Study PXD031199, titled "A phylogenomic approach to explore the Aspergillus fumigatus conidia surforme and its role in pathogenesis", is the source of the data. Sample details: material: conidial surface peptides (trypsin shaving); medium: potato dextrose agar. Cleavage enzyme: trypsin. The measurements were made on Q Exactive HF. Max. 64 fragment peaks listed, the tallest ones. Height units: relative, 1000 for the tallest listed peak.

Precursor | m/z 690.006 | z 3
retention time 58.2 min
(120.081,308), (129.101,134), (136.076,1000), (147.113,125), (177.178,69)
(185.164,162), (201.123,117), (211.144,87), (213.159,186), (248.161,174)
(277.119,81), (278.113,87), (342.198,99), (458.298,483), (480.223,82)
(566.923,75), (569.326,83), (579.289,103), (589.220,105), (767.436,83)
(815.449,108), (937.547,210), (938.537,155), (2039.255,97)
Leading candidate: GHGLDVSYYNFDIEPLTK - probable, 90%
Monoisotopic mass: 2066.9949 Da
Intensity explained: 66%
Bond coverage: 6 of 17
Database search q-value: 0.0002
Residues whose order the peaks leave open: G1-D5, S7-F11, D12-E14, P15-L16
Peak identities: [(136.076, "Imm-Y"), (458.298, "y(4)+"), (120.081, "Imm-F"), (248.161, "y(2)+"), (129.101, "y(1)-H2O+"), (147.113, "y(1)+"), (815.449, "y(7)+"), (579.289, "b(6)+"), (278.113, "int(YN)"), (211.144, "int(PL)"), (569.326, "y(5)-H2O+"), (480.223, "b(5)+")]